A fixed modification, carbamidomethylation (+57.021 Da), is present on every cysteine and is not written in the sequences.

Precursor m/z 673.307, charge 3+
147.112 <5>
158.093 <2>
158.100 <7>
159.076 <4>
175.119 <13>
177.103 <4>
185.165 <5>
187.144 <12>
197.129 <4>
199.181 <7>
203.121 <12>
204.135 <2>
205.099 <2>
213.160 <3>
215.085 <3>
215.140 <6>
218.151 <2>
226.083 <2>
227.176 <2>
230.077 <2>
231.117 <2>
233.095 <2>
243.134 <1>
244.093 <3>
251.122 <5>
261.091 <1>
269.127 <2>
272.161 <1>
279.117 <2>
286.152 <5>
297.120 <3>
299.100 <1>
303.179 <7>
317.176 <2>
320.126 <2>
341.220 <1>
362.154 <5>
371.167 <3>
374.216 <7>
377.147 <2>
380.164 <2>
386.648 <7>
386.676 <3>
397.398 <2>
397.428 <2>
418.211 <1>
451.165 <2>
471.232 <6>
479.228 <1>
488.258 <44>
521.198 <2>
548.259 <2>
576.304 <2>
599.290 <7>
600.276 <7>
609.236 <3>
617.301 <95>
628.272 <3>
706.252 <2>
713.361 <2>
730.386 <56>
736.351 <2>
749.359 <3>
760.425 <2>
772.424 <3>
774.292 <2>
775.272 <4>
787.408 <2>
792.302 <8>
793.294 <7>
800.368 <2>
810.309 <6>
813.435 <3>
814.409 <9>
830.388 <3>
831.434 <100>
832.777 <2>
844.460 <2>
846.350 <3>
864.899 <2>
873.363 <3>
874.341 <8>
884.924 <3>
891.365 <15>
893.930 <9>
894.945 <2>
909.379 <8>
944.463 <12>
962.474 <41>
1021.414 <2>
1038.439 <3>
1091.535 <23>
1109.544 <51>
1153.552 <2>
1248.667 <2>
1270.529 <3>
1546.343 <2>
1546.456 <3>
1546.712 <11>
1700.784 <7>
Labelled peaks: 158.09 -> y1-NH3, 159.08 -> b2, 175.12 -> y1, 177.10 -> GF-CO internal, 187.14 -> TI-CO internal, 197.13 -> TI-H2O internal, 205.10 -> GF internal, 215.09 -> MT-H2O internal, 215.14 -> TI internal, 226.08 -> EN-H2O internal, 230.08 -> DN internal, 233.10 -> MT internal, 243.13 -> IE internal, 244.09 -> EN internal, 251.12 -> FM-CO internal, 279.12 -> FM internal, 286.15 -> y2-NH3, 303.18 -> y2, 320.13 -> GFD internal, 362.15 -> FMT-H2O internal, 374.22 -> y3, 377.15 -> FDN internal, 380.16 -> FMT internal, 451.17 -> MGFD internal, 471.23 -> y4-NH3, 488.26 -> y4, 599.29 -> y5-H2O, 600.28 -> y5-NH3, 609.24 -> b6, 617.30 -> y5, 706.25 -> b7-NH3, 713.36 -> y6-NH3, 730.39 -> y6, 792.30 -> b8-H2O, 810.31 -> b8, 814.41 -> y7-NH3, 831.43 -> y7, 864.90 -> y15^2, 891.37 -> b9-H2O, 909.38 -> b9, 944.46 -> y8-H2O, 962.47 -> y8, 1038.44 -> b10-H2O, 1091.54 -> y9-H2O, 1109.54 -> y9, 1270.53 -> b12-H2O
Likeliest peptide: TGMGFDNSVFMTIENAQR [99%]
Modified residues: none
Calculated monoisotopic mass: 2016.9033 Da
Matched intensity: 77%
Cleavages seen: 13 of 17
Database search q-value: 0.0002
Protein: ABC transporter permease (FUT82_07590, A0A0B7H0Z1)

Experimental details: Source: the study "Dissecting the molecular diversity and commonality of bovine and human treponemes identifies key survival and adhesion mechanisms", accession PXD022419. Recorded for this sample: organism: Treponema phagedenis; material: cell pellet. Proteins were digested with trypsin. MS/MS acquired on Q Exactive.